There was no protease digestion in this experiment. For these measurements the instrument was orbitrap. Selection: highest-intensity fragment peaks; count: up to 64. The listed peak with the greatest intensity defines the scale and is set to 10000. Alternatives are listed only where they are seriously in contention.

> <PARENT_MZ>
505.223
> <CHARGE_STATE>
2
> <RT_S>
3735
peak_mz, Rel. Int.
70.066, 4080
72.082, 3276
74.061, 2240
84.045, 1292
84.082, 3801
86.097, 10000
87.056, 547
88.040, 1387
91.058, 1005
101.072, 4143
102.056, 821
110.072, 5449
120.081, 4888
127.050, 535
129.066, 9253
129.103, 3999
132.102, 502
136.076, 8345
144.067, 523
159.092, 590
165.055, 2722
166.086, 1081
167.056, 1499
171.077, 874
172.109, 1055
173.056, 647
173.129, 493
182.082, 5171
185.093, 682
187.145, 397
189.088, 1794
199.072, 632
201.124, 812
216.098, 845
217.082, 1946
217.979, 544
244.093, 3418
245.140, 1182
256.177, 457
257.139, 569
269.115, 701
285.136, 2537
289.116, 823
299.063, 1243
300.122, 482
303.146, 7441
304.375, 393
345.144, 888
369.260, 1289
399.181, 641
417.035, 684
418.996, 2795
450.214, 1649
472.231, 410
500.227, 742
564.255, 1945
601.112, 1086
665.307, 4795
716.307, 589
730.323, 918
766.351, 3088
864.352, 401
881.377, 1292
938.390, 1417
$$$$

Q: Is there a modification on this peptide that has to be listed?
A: No modification to report.

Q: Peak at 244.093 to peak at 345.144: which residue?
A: A difference of 101.051 is observed; it matches threonine (T), residue mass 101.048.

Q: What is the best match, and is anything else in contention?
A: AGDTTNFHF (confidence 99%)

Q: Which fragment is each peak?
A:
166.086	y1 +F
303.146	y2 +H
450.214	y3 +F
564.255	y4 +N
665.307	y5 +T
766.351	y6 +T
881.377	y7 +D
938.390	y8 +G
129.066	b2 +AG
244.093	b3 +D
345.144	b4 +T
285.136	y2-H2O
864.352	y7-NH3
101.072	a2
216.098	a3
399.181	internal NFH
500.227	internal TNFH
74.061	Imm-T
87.056	Imm-N
88.040	Imm-D
110.072	Imm-H
120.081	Imm-F

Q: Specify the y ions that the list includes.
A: y1, y2, y3, y4, y5, y6, y7 and y8.